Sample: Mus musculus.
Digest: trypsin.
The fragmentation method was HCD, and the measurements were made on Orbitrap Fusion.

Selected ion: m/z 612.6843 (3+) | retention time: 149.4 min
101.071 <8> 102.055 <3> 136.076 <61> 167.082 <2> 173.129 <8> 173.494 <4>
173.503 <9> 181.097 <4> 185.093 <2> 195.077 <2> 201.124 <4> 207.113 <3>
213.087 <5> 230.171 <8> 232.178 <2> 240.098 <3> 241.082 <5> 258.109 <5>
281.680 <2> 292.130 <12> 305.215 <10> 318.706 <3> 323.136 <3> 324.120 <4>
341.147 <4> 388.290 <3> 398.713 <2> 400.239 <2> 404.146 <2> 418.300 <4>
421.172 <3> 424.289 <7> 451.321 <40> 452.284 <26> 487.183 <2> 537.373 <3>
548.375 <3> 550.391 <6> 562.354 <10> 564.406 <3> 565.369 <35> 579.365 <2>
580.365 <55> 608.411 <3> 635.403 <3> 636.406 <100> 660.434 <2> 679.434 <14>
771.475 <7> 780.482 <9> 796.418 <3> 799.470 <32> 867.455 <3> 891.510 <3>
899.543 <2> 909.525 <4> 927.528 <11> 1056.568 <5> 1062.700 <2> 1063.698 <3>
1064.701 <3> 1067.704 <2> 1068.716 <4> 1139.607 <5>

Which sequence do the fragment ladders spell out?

Precursor neutral mass is 1835.031 Da (m/z 612.6843, charge state 3+).

The y series goes from the C-terminus, and its starting value is water plus a proton (19.018):
y1 451.321: +432.303 = K(+304.21)
y2 580.365: +129.044 = E
y3 679.434: +99.069 = V
y4 780.482: +101.048 = T
y5 909.525: +129.043 = E
From the end of the y ladder to the whole peptide (MH+): 926.51 = unidentified residues

The b-ion series, read from the N-terminus, with a start of 1.007 (one proton):
b1 452.284: +451.277 = F with the terminal +304.21
b2 565.369: +113.085 = L/I
b3 636.406: +71.037 = A
b4 799.470: +163.064 = Y
b5 927.528: +128.058 = Q
b6 1056.568: +129.040 = E

The match is the peptide (tmtpro)-FIAYQETVEK(tmtpro). Its calculated mass is 1835.033 Da. The ladders do not distinguish L from I.

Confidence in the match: secure, 99%
Matched peaks: 451.321 is y1; 580.365 is y2; 679.434 is y3; 780.482 is y4; 909.525 is y5; 452.284 is b1; 565.369 is b2; 636.406 is b3; 799.470 is b4; 927.528 is b5; 1056.568 is b6; 562.354 is y2-H2O; 281.680 is y2-H2O++; 891.510 is y5-H2O; 1139.607 is b7-H2O; 424.289 is a1; 537.373 is a2; 608.411 is a3; 771.475 is a4; 173.129 is internal TV-CO; 201.124 is internal TV; 240.098 is internal QE-H2O; 258.109 is internal QE; 292.130 is internal YQ; 421.172 is internal YQE; 101.071 is imm(Q); 102.055 is imm(E); 136.076 is imm(Y); 305.215 is whole tag